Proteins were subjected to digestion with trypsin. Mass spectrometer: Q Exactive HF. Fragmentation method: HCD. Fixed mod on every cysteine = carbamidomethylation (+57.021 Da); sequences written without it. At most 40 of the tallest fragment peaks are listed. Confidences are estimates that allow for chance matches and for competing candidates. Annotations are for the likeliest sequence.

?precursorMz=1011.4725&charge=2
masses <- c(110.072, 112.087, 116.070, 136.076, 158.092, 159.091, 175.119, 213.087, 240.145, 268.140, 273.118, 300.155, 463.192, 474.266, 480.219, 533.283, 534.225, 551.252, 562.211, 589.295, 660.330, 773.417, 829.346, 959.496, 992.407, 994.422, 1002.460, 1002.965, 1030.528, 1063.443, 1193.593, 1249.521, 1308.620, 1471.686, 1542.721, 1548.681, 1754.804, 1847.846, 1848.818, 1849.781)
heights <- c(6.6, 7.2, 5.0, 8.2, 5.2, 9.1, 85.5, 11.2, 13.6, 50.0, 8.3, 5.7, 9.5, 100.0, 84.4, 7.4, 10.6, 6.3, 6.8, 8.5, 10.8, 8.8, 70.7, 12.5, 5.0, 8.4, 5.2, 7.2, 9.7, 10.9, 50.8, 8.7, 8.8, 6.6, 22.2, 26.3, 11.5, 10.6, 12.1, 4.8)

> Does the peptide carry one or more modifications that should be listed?
Yes, the following: cyclisation to pyroglutamate on the N-terminus.

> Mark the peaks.
| m/z | ion |
|---|---|
| 175.12 | y1 |
| 474.27 | y4 |
| 589.30 | y5 |
| 660.33 | y6 |
| 773.42 | y7 |
| 959.50 | y8 |
| 1030.53 | y9 |
| 1193.59 | y10 |
| 1308.62 | y11 |
| 1471.69 | y12 |
| 1542.72 | y13 |
| 1754.80 | y15 |
| 268.14 | b2 |
| 480.22 | b4 |
| 551.25 | b5 |
| 829.35 | b7 |
| 992.41 | b8 |
| 1063.44 | b9 |
| 1249.52 | b10 |
| 1548.68 | b13 |
| 158.09 | y1-NH3 |
| 273.12 | y2-NH3 |
| 463.19 | b4-NH3 |
| 534.23 | b5-NH3 |
| 240.15 | a2 |
| 1002.46 | p-H2O(2+) |
| 1002.97 | p-NH3(2+) |
| 213.09 | int(PD) |
| 300.16 | int(LAD) |
| 562.21 | int(PDAYD) |
| 112.09 | immonium R-NH3 |
| 136.08 | immonium Y |
| 159.09 | immonium W |

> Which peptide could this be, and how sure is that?
- (-17.03)-QRPDAYDYAWLADALDR (prob. 0.99)